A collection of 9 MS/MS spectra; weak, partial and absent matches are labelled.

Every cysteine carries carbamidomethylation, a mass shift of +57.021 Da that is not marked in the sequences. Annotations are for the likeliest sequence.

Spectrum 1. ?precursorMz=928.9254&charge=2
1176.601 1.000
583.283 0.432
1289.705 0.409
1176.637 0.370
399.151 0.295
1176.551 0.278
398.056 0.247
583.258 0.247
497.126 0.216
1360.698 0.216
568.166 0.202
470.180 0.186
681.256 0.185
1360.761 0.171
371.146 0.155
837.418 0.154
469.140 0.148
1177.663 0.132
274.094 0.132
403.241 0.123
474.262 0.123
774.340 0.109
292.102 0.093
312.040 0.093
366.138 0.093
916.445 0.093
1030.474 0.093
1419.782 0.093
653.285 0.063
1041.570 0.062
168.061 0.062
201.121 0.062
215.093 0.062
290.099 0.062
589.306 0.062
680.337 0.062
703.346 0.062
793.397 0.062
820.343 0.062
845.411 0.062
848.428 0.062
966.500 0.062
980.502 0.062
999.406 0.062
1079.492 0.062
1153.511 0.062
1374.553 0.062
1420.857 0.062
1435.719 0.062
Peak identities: y(5) at 474.26, y(8) at 837.42, y(11) at 1176.60, y(13) at 1360.70, y(16)++ at 845.41, b(3) at 398.06, b(4) at 497.13, b(5) at 568.17, b(6) at 681.26, b(4)-H3PO4 at 399.15, b(5)-H3PO4 at 470.18, b(6)-H3PO4 at 583.28, b(7)-H3PO4 at 680.34, b(8)-H3PO4 at 793.40
Best candidate: S[Phospho]DDVALPLEFTDAAANK [confident, 99%]
Mods: phosphorylation on S1 | Error: +6.5 ppm | Bond coverage: 7 of 16 | Organism: Escherichia coli | Precursor neutral mass: 1855.836 Da

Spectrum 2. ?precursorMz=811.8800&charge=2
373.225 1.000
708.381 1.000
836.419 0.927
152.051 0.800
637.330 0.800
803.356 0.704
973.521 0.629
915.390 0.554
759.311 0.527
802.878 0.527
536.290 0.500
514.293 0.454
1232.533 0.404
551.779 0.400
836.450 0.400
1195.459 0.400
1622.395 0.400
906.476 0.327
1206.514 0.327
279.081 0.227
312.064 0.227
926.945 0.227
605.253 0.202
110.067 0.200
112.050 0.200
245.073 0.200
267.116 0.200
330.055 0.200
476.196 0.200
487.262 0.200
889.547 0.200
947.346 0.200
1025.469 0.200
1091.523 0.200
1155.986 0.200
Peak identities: y(3) at 373.23, y(4) at 536.29, y(5) at 637.33, y(6) at 708.38, y(7) at 836.42, y(8)++ at 487.26, y(9)++ at 551.78, b(7) at 915.39, b(10)-H2O at 1232.53, p-H2O++ at 802.88, p-NH3++ at 803.36
Best candidate: [Gln->pyro-Glu]-QFFDEHQATYPTR [probable, 90%]
Mods: cyclisation to pyroglutamate on the N-terminus | Error: +18.1 ppm | Bond coverage: 7 of 12 | Organism: Escherichia coli | Precursor neutral mass: 1621.745 Da

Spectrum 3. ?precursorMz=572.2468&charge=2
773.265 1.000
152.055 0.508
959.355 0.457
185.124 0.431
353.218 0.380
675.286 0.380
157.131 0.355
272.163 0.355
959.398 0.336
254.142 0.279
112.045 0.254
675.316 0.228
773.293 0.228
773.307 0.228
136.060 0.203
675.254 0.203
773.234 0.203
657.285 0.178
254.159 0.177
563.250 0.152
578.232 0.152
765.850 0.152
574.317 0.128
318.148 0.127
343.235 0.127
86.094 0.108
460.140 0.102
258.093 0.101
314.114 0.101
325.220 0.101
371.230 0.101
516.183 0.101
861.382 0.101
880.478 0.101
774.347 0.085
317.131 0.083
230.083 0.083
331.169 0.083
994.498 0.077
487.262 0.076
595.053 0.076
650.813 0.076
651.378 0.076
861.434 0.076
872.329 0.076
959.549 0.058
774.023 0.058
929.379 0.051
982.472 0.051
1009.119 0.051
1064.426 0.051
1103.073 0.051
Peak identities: y(2) at 314.11, y(4) at 516.18, y(6) at 773.27, y(7) at 872.33, y(8) at 959.36, b(3) at 272.16, b(4) at 371.23, y(3)-H3PO4 at 331.17, y(5)-H3PO4 at 578.23, y(6)-H3PO4 at 675.29, y(7)-H3PO4 at 774.35, y(8)-H3PO4 at 861.38, b(4)-H2O at 353.22, a(2) at 157.13, a(4) at 343.24, p-H2O++ at 563.25, imm. L/I at 86.09
Best candidate: ALSVPCSDS[Phospho]K [confident, 98%]
Mods: phosphorylation on S9 | Error: +9.7 ppm | Bond coverage: 5 of 9 | Organism: Escherichia coli | Precursor neutral mass: 1142.479 Da

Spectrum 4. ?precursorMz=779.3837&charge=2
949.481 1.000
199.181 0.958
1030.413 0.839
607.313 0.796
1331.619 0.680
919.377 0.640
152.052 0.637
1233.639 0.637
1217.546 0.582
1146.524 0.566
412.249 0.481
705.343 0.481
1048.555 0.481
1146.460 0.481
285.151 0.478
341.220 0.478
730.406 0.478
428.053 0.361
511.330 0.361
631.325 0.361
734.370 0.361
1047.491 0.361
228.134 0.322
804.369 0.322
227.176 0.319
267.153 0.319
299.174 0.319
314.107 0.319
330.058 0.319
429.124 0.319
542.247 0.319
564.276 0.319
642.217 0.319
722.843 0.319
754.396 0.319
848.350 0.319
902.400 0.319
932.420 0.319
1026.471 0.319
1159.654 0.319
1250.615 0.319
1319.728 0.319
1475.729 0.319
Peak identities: y(2) at 314.11, y(6) at 804.37, y(7) at 919.38, y(9) at 1146.52, y(10) at 1217.55, y(12)++ at 722.84, b(2) at 227.18, b(3) at 341.22, b(4) at 412.25, b(5) at 511.33, b(7) at 754.40, y(5)-H3PO4 at 607.31, y(8)-H3PO4 at 949.48, y(8)-NH3 at 1030.41, a(2) at 199.18, p-H3PO4++ at 730.41, IN internal at 228.13, INA internal at 299.17
Best candidate: LINAVQDVYLDS[Phospho]K [confident, 98%]
Mods: phosphorylation on S12 | Error: +2.6 ppm | Bond coverage: 8 of 12 | Organism: Escherichia coli | Precursor neutral mass: 1556.753 Da

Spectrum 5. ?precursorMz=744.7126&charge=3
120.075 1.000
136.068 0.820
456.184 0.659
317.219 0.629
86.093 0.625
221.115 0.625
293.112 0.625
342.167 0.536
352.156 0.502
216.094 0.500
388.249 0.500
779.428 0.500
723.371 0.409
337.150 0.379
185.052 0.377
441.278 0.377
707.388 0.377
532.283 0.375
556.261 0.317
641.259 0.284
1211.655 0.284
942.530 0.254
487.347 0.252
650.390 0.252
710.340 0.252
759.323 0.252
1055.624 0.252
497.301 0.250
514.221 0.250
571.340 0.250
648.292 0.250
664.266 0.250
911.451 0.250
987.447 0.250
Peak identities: y(3) at 317.22, y(4) at 388.25, y(6) at 650.39, y(7) at 779.43, b(2) at 216.09
Best candidate: SQSNLGITFNDLYEYVAGLK [probable, 90%]
Mods: none | Error: +2.2 ppm | Bond coverage: 5 of 19 | Organism: Escherichia coli | Precursor neutral mass: 2231.116 Da

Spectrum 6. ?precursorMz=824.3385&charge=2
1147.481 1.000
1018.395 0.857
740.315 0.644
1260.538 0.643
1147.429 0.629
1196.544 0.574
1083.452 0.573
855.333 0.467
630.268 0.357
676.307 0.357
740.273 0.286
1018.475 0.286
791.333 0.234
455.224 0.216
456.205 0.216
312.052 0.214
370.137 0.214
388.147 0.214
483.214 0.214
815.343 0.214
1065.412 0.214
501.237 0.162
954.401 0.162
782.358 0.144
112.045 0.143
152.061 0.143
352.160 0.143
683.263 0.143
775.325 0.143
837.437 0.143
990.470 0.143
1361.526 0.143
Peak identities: y(6) at 740.32, y(7) at 855.33, y(8) at 1018.40, y(9) at 1147.43, y(10) at 1260.54, b(4) at 388.15, b(5) at 501.24, b(6) at 630.27, y(6)-CH4SO at 676.31, y(7)-CH4SO at 791.33, y(8)-CH4SO at 954.40, b(4)-H2O at 370.14, b(5)-H2O at 483.21, b(7)-H2O at 775.33, p-H2O++ at 815.34
Best candidate: DGNTIEYDGMTM[Oxidation]ER [possible, 55%]; alternatively DGNTIEYDGM[Oxidation]TMER [unlikely, 35%]
Localization is not certain.
Organism: Escherichia coli | Precursor neutral mass: 1646.662 Da

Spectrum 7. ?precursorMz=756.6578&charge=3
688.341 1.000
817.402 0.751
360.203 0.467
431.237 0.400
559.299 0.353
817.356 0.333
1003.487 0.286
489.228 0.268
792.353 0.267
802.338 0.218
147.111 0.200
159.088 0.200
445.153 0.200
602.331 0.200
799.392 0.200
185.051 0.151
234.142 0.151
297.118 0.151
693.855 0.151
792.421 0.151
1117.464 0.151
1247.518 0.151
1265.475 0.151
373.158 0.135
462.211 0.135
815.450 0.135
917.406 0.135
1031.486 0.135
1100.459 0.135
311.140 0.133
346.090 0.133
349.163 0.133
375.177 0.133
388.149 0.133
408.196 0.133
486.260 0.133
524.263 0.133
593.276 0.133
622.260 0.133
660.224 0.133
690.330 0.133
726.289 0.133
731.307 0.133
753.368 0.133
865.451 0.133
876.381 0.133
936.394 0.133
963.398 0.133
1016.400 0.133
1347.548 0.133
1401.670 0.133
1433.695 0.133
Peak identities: y(3) at 360.20, y(4) at 431.24, y(5) at 559.30, y(6) at 688.34, y(11) at 1347.55, b(8) at 792.35, b(12) at 1265.48, y(9)-NH3 at 1100.46
Best candidate: SSNFADGIEDDNWEEQAANR [probable, 90%]
Mods: none | Error: +6.7 ppm | Bond coverage: 7 of 19 | Organism: Escherichia coli | Precursor neutral mass: 2266.952 Da

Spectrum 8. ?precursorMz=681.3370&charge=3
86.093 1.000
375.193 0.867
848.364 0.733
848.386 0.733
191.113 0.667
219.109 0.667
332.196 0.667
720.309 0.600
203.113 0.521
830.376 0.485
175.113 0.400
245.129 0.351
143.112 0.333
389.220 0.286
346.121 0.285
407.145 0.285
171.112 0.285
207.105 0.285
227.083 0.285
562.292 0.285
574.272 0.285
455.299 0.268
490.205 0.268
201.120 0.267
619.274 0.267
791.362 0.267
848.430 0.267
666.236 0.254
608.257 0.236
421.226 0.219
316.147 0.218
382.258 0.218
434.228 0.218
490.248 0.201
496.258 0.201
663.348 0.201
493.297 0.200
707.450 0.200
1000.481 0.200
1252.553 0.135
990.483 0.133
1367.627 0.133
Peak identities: y(3) at 375.19, y(5) at 619.27, y(6) at 720.31, y(7) at 791.36, y(8) at 848.36, y(12) at 1252.55, y(13) at 1367.63, b(2) at 219.11, b(3) at 332.20, b(5) at 562.29, y(8)-H2O at 830.38, y(10)-H2O at 1000.48, y(11)-H2O++ at 574.27, LDS internal at 316.15, TED internal at 346.12, imm. L/I at 86.09
Best candidate: AFIMVLDSFGIGATEDAER [probable, 90%]
Mods: none | Error: +3.2 ppm | Bond coverage: 10 of 18 | Organism: Escherichia coli | Precursor neutral mass: 2040.989 Da

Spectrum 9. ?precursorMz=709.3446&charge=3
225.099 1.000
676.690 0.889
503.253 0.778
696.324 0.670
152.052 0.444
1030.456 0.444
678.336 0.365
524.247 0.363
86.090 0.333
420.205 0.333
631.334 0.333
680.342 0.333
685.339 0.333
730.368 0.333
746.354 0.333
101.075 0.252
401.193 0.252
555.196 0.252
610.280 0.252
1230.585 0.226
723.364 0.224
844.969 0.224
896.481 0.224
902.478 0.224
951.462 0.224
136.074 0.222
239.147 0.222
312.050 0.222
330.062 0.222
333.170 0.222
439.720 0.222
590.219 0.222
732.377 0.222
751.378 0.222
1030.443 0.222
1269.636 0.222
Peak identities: y(3) at 333.17, y(9) at 1030.44, y(11) at 1230.59, y(18)++ at 951.46, b(2) at 225.10, b(5) at 524.25, b(7) at 696.32, y(5)-H3PO4 at 503.25, y(6)-H3PO4 at 631.33, y(7)-H3PO4 at 746.35, y(17)-H3PO4++ at 844.97, y(18)-H3PO4++ at 902.48, b(9)-H2O++ at 439.72, p-H3PO4+++ at 676.69
Best candidate: SHDALTAVTSLSVDKTS[Phospho]GEK [possible, 55%]; alternatively SHDALTAVTSLSVDKT[Phospho]SGEK [unlikely, 35%]; alternatively SHDALTAVTSLS[Phospho]VDKTSGEK [unlikely, 5%]
Localization is not certain.
Organism: Escherichia coli | Precursor neutral mass: 2125.012 Da

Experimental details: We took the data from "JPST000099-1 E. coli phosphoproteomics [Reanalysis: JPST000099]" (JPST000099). Sample species: Escherichia coli. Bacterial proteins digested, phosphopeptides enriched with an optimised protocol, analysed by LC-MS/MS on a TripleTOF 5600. For digestion, trypsin was used. The instrument used was TripleTOF 5600.